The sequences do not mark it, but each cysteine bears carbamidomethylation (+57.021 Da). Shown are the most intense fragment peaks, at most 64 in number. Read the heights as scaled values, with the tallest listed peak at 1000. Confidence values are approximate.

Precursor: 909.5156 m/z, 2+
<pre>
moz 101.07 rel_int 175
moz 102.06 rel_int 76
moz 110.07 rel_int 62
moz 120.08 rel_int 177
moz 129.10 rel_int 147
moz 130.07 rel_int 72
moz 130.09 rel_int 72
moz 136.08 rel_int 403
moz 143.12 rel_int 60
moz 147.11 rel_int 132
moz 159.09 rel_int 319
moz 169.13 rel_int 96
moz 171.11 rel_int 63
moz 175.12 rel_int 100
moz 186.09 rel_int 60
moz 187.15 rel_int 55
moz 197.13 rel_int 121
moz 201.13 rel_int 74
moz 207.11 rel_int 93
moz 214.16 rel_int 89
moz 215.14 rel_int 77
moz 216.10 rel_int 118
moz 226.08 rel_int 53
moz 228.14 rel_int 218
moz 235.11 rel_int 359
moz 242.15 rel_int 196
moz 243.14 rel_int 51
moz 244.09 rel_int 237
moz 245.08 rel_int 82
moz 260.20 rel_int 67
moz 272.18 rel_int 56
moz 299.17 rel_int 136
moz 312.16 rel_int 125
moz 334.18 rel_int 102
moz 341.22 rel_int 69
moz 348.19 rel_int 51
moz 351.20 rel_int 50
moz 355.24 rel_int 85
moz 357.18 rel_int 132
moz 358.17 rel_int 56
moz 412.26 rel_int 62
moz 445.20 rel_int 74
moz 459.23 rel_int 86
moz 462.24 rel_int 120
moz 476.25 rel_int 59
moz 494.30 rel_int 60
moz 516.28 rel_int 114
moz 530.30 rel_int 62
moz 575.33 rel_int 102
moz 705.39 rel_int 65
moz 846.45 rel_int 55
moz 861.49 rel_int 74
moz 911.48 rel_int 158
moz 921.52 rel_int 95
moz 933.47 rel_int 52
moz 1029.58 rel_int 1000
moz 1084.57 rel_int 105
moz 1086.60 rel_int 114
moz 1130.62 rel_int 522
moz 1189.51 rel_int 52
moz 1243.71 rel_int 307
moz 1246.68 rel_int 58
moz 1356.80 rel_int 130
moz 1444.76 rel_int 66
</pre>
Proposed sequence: YAVQLLTPAGVLSTTAGR (0.99)
Elemental formula: C81H136N22O25 | Monoisotopic mass: 1817.0047 Da | Error: +6.6 ppm | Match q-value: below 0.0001 | Source protein: RuvB-like helicase 1 (RVB1, Q5A0W7) | Protein positions: 409-426 | Protein's organism: Candida albicans | Neutral mass: 1817.017 Da | Stretches of unproven order: Y1-A2, P8-A9, G10-V11, L12-G17
Assignments: Q immonium at 101.07, Y immonium at 136.08, AV-CO internal at 143.12, AV internal at 171.11, y1 at 175.12, LT-CO internal at 187.15, LT-H2O internal at 197.13, LS internal at 201.13, a2 at 207.11, QL-CO internal at 214.16, LT internal at 215.14, VQ internal at 228.14, b2 at 235.11, QL internal at 242.15, AVQ internal at 299.17, b3 at 334.18, VQL internal at 341.22, QLL internal at 355.24, AVQL internal at 412.26, b4 at 462.24, b5 at 575.33, y7 at 705.39, y9 at 861.49, y11 at 1029.58, y12 at 1130.62, y13 at 1243.71, y14 at 1356.80

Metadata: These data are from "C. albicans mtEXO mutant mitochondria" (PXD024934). Species: Candida albicans. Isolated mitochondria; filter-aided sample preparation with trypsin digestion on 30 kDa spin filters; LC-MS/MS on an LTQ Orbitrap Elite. Recorded for this sample: material: isolated mitochondria; extract: FASP trypsin digest. The digestion used trypsin. The instrument in this experiment was LTQ Orbitrap Elite; ions were fragmented by HCD.